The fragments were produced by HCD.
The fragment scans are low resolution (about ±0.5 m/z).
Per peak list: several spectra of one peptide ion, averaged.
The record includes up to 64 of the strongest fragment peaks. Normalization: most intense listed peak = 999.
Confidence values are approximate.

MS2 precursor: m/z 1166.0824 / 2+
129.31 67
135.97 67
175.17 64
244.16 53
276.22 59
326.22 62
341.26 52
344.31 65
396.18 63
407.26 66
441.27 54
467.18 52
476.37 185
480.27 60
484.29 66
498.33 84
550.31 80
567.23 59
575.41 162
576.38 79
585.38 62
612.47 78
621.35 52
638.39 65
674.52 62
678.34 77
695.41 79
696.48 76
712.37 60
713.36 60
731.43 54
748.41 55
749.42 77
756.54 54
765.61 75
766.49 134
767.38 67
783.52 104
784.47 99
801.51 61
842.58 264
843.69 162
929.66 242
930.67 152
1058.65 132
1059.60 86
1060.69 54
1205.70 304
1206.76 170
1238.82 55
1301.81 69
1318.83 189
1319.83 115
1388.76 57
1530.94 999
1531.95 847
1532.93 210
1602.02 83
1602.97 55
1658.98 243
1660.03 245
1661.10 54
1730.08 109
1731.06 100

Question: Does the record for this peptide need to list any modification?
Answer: No reportable modification.

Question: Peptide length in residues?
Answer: A total of 24 residues.

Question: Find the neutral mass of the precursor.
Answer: (m/z − 1.00728) × 2 = 2330.150 Da.

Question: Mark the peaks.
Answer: 175.17 y1 +R, 276.22 y2 +T, 476.37 y4 +SL, 575.41 y5 +V, 674.52 y6 +V, 842.58 y8 +PA, 929.66 y9 +S, 1058.65 y10 +E, 1205.70 y11 +F, 1318.83 y12 +I, 1530.94 y14 +PD, 1602.02 y15 +A, 1658.98 y16 +G, 1730.08 y17 +A, 344.31 b4, 1301.81 y12-NH3, 326.22 b4-H2O, 441.27 b5-NH3, 498.33 b6-NH3, 585.38 b7-NH3, 712.37 b9-H2O, 783.52 b10-H2O, 576.38 y5 13C, 843.69 y8 13C, 930.67 y9 13C, 1059.60 y10 13C, 1206.76 y11 13C, 1319.83 y12 13C, 1531.95 y14 13C, 1602.97 y15 13C, 1660.03 y16 13C, 1731.06 y17 13C

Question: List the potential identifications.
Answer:
1. TANGNGSAGAPDIFESPAVVSLTR [0.99]

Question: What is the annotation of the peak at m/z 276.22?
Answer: mz=276.22; ion=y2; description=the last 2 residues (TR), charge 1+

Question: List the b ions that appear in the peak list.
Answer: b4.